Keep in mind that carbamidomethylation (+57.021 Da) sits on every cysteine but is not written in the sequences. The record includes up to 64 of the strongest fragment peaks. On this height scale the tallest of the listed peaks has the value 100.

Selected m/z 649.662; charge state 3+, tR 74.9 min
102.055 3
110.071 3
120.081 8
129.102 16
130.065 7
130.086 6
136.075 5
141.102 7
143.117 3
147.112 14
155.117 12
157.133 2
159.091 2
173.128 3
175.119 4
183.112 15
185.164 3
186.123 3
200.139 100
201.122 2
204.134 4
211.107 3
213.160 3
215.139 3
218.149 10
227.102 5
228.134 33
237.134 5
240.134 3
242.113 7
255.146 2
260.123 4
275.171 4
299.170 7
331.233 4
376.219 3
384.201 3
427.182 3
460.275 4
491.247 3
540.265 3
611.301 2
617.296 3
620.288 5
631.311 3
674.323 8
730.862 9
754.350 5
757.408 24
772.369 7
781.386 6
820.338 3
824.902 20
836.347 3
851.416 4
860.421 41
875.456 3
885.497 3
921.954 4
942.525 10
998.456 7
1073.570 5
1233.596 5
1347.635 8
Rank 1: NIASTLNCMGKPAEELAK
Chance of being right: 99%
Modifications: only the fixed ones | Theoretical neutral mass: 1945.9601 Da | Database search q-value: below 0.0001 | From protein: Glycosyltransferase 61 catalytic domain-containing protein (AXG93_1154s1270, A0A176WSZ8) | Taxon: Marchantia polymorpha | Measured neutral mass: 1945.964 Da
Identified fragments: immonium E 102.055; y1-H2O 129.102; y1-NH3 130.086; y1 147.112; int(GK) 186.123; a2 200.139; y2-NH3 201.122; b2-NH3 211.107; int(TL) 215.139; y2 218.149; b2 228.134; int(AST-H2O) 242.113; int(AST) 260.123; b3 299.170; y3 331.233; int(PAEE) 427.182; y4 460.275; int(PAEEL) 540.265; int(PAEELA) 611.301; y11++ 617.296; y12++ 674.323; y13++ 730.862; y7 757.408; y14++ 781.386; y15++ 824.902; y16-H2O++ 851.416; y16++ 860.421; y8 885.497; y9 942.525; y10 1073.570; y11 1233.596; y12 1347.635

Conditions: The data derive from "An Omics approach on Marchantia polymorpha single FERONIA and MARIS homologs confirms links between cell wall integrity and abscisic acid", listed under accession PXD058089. Sample source (organism): Marchantia polymorpha. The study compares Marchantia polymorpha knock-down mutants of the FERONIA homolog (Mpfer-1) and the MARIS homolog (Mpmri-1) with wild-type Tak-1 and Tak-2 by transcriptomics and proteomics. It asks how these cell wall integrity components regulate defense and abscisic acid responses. Recorded for this sample: run type: fraction series; material: thallus with rhizoids; pooled conditions: Tak-1, Tak-2, Mpfer-1, Mpmri-1; extract: strong cation exchange fractionation; fraction: SCX fraction 8. Digest: trypsin. The spectra come from Q Exactive Plus, and fragmentation was by HCD.